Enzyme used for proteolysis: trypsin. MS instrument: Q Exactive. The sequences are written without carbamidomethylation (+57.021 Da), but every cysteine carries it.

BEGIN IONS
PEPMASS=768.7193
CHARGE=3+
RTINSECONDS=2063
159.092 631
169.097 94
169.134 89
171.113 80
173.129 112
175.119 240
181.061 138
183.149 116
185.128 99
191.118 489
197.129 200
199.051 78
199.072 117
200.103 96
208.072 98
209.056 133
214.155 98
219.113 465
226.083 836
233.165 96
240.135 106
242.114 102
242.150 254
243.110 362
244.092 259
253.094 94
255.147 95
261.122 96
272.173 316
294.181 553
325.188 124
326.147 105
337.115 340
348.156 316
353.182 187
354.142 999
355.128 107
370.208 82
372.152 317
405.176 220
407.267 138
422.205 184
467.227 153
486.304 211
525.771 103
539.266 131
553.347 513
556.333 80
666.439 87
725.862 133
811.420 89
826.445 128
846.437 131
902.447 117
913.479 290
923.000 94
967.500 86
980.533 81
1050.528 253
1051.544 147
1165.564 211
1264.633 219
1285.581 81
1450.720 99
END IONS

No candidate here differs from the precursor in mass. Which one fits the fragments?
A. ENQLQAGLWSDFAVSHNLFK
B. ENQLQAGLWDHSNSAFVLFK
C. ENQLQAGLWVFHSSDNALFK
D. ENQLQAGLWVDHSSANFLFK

The answer is D, ENQLQAGLWVDHSSANFLFK. Series b and y, matched ions: 8 for A, 8 for B, 9 for C and 14 for D.

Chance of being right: 0.99
Annotation: 354.142 (b3-H2O); 226.083 (b2-H2O); 159.092 (immonium W); 294.181 (y2); 243.110 (int. NQ); 372.152 (b3); 913.479 (y8); 244.092 (b2); 242.150 (int. QL); 1050.528 (y9); 1264.633 (y11); 1165.564 (y10); 467.227 (b4-H2O); 407.267 (y3); 725.862 (y12^2); 846.437 (y15^2); 826.445 (y7); 355.128 (b3-NH3); 525.771 (y9^2); 1450.720 (y12); 214.155 (int. QL-CO); 200.103 (int. QA); 253.094 (int. DH); 370.208 (y6^2); 171.113 (int. GL)